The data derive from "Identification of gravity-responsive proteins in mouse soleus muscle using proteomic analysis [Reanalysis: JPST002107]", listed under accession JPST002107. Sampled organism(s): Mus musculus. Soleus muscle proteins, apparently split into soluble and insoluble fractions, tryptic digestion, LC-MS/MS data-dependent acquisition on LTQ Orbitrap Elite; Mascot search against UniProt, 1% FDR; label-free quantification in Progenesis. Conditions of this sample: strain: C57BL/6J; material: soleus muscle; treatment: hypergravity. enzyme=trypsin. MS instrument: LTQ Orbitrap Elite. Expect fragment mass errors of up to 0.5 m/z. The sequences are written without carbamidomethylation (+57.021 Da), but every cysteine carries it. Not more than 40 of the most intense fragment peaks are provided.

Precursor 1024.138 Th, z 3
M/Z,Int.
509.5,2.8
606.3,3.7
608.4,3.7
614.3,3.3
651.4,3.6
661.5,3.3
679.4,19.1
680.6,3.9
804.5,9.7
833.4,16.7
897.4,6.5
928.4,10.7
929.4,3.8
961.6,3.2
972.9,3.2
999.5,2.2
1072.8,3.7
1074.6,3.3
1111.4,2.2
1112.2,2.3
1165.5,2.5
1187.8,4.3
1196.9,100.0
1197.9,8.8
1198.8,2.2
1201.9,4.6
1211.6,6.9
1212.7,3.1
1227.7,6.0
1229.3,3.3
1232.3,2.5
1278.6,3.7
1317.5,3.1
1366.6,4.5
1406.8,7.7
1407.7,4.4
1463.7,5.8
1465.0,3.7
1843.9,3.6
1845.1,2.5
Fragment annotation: nothing assigned
Interpretation: unidentified
Observed mass: 3069.392 Da